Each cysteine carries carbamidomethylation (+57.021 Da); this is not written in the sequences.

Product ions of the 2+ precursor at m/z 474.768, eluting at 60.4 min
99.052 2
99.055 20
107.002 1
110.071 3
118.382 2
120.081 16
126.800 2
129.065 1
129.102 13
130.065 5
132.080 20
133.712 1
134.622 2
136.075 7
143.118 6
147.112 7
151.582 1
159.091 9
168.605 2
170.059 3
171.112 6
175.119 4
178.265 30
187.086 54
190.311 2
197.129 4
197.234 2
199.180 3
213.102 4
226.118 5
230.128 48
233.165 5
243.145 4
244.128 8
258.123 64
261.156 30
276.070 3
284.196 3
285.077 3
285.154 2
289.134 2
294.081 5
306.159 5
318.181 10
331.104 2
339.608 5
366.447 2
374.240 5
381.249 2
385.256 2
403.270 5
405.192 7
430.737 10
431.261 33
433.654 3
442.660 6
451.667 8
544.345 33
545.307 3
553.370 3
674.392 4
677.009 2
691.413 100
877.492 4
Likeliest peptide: AWFLGLNK
Match probability: 99%
Next best: n/a
Calculated mass: 947.5229 Da | Matched intensity: 63% | Backbone bonds with an ion: 7 of 7 | Order not fixed by the main ion series: none
Peak annotations:
imm. F	120.081
y1-18	129.102
internal LG-28	143.118
y1	147.112
imm. W	159.091
internal LG	171.112
a2	230.128
y2-18	243.145
y2-17	244.128
b2	258.123
y2	261.156
internal LGL	284.196
internal GLN	285.154
internal FLG	318.181
y3	374.240
b3	405.192
y7-17(2+)	430.737
y4	431.261
y5	544.345
y6-17	674.392
y6	691.413
y7	877.492

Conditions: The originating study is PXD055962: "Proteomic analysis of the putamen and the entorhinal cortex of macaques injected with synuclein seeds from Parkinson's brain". Sample details: organism: Papio (baboon). Proteins were subjected to digestion with trypsin. Instrument: Orbitrap Fusion Lumos, HCD.